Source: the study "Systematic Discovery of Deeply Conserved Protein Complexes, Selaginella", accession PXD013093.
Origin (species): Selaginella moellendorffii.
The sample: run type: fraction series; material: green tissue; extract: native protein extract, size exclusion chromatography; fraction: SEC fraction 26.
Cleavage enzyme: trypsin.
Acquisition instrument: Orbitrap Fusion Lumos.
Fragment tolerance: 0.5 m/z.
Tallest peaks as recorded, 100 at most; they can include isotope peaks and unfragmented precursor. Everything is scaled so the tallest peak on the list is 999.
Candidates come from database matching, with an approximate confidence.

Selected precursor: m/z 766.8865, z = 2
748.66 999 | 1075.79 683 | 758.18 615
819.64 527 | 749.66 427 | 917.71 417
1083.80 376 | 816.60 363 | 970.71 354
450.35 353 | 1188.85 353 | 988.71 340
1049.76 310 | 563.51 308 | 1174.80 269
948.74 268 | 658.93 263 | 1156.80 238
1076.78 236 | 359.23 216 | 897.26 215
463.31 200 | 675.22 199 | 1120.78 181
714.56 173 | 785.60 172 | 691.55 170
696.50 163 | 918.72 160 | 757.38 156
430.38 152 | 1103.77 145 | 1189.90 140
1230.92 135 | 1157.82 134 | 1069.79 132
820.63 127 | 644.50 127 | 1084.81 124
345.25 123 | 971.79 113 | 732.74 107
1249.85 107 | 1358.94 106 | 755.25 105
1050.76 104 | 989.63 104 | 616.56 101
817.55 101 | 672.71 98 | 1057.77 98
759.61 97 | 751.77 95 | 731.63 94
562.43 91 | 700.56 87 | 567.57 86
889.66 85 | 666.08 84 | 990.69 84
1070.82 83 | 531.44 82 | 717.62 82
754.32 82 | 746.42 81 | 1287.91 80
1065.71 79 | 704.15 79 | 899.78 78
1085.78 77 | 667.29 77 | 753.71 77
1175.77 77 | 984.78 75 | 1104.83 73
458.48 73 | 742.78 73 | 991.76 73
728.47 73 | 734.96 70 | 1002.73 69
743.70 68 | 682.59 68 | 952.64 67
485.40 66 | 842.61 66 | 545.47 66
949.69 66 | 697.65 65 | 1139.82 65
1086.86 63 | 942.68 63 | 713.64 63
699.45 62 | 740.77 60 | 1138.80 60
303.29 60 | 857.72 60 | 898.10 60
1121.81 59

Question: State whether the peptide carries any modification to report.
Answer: The answer is no.

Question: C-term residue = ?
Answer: Lysine (K)

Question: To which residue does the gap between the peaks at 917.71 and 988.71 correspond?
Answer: Difference 71.00, in line with alanine (A) (residue mass 71.04).

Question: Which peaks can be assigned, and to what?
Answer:
mz,ion
430.38,y4
531.44,y5 +T
759.61,y7 +DL
816.60,y8 +G
917.71,y9 +T
988.71,y10 +A
1075.79,y11 +S
1188.85,y12 +L
1287.91,y13 +V
345.25,b3 +MNV
458.48,b4 +L
545.47,b5 +S
616.56,b6 +A
717.62,b7 +T
889.66,b9 +GD
1002.73,b10 +L
1103.77,b11 +T
1174.80,b12 +A
899.78,y9-H2O
699.45,b7-H2O
700.56,b7-NH3
984.78,b10-H2O
1156.80,b12-H2O
644.50,y6 or y13^2
758.18,parent-H2O^2
817.55,y8 13C
918.72,y9 13C
989.63,y10 13C
1076.78,y11 13C
1104.83,b11 13C
1157.82,b12-H2O 13C
1175.77,b12 13C
1189.90,y12 13C

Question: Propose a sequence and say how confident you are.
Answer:
1. MNVLSATGDLTAPDK - very strong, 99%

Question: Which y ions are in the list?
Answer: y4, y5, y7, y8, y9, y10, y11, y12 and y13.

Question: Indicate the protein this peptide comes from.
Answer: Uncharacterized protein (SELMODRAFT_160579, D8T381), residues 300 to 314 (other genes whose proteins hold it: 1).